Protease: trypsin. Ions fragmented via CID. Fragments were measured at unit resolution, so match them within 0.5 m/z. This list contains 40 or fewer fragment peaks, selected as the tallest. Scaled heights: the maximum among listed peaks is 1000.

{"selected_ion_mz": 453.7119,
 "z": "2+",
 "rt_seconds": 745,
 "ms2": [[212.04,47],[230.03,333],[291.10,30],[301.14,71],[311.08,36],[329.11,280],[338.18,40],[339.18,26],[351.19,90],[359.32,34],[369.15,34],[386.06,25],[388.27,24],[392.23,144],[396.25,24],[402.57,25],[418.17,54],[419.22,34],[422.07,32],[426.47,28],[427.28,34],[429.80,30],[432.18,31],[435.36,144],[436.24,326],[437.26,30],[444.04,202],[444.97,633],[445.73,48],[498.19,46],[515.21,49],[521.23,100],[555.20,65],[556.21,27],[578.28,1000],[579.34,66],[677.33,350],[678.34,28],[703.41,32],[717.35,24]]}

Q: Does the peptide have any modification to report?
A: Negative.

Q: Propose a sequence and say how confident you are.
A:
* DNVGETSGK (confident)

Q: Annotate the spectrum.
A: y3 at 291.10, y4 at 392.23, y5 at 521.23, y6 at 578.28, y7 at 677.33, b2 at 230.03, b3 at 329.11, b4 at 386.06, b5 at 515.21, b7 at 703.41, b2-H2O at 212.04, b3-H2O at 311.08, b4-NH3 at 369.15, b5-NH3 at 498.19, a3 at 301.14, precursor-H2O^2 at 444.97, y6 13C at 579.34, y7 13C at 678.34

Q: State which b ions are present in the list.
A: b2, b3, b4, b5 and b7.

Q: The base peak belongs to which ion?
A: For m/z 578.28, the assignment is y6: the last 6 residues (GETSGK), charge 1+.

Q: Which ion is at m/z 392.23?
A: You are looking at y4 at m/z 392.23, which corresponds to the last 4 residues (TSGK), charge 1+.

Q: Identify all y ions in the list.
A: y3, y4, y5, y6 and y7.